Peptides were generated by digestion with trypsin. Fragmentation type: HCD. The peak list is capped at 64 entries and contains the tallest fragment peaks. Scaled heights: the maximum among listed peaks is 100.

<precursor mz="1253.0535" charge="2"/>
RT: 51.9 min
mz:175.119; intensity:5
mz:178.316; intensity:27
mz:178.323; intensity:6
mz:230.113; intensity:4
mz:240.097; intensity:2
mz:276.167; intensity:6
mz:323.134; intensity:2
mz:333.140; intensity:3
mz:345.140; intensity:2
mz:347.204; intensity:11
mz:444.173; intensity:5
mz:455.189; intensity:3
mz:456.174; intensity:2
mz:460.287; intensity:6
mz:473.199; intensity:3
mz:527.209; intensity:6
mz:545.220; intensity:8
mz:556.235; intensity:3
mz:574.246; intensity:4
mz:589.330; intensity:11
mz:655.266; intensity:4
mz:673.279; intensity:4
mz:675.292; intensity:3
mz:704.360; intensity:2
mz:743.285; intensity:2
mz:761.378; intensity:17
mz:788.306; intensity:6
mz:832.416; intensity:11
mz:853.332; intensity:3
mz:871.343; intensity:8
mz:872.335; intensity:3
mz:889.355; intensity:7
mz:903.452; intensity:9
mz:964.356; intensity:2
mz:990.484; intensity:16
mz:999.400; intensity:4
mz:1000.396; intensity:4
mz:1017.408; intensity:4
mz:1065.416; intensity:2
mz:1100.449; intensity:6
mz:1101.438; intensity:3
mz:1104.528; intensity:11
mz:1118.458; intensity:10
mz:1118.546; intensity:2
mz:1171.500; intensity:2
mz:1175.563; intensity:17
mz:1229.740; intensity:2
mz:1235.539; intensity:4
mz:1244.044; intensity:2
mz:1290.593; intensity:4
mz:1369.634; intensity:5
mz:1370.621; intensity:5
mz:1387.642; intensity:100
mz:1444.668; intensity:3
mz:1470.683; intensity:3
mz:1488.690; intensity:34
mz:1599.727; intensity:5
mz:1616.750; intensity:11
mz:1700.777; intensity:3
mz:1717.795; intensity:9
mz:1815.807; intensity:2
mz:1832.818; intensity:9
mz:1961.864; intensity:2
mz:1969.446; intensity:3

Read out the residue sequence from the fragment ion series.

The uncharged mass of the precursor at m/z 1253.0535 (2+) is 2504.092 Da.

We read the y series from the C-terminus, starting from water plus a proton (19.018):
y1 175.119: +156.101 = R
y2 276.167: +101.048 = T
y3 347.204: +71.037 = A
y4 460.287: +113.083 = L/I
y5 589.330: +129.043 = E
y6 704.360: +115.030 = D
y7 761.378: +57.018 = G
y8 832.416: +71.038 = A
y9 903.452: +71.036 = A
y10 990.484: +87.032 = S
y11 1104.528: +114.044 = N
y12 1175.563: +71.035 = A
y13 1290.593: +115.030 = D
y14 1387.642: +97.049 = P
y15 1488.690: +101.048 = T
y16 1616.750: +128.060 = Q
y17 1717.795: +101.045 = T
y18 1832.818: +115.023 = D
MH+ - last y ion: 672.28 = unidentified residues

b ions, from the N-terminus, starting at a proton (1.007):
b ion 444.173: +443.166 = unidentified residues
b ion 545.220: +101.047 = T
b ion 673.279: +128.059 = Q
b ion 788.306: +115.027 = D
b ion 889.355: +101.049 = T
b ion 1017.408: +128.053 = Q
b ion 1118.458: +101.050 = T

Together the steps give [gap 443.166]TQDTQTPDANSAAGDELATR, with each open stretch written as its mass. Any L could be I.

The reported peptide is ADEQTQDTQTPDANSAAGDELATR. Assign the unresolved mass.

443.166: ADEQ, 443.165 by calculation
Calculated mass 2504.090 Da; observed 2504.092 Da.

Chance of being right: 99%
Annotation:
175.119: y1
230.113: int. QT
276.167: y2
345.140: int. TQD
347.204: y3
444.173: b4
460.287: y4
473.199: int. QTQD
527.209: b5-H2O
545.220: b5
556.235: int. PDANSA
589.330: y5
655.266: b6-H2O
673.279: b6
704.360: y6
761.378: y7
788.306: b7
832.416: y8
871.343: b8-H2O
889.355: b8
903.452: y9
990.484: y10
999.400: b9-H2O
1000.396: b9-H2O+i
1017.408: b9
1100.449: b10-H2O
1101.438: b10-NH3
1104.528: y11
1118.458: b10
1175.563: y12
1244.044: precursor-H2O^2
1290.593: y13
1369.634: y14-H2O
1370.621: y14-NH3
1387.642: y14
1470.683: y15-H2O
1488.690: y15
1599.727: y16-NH3
1616.750: y16
1700.777: y17-NH3
1717.795: y17
1815.807: y18-NH3
1832.818: y18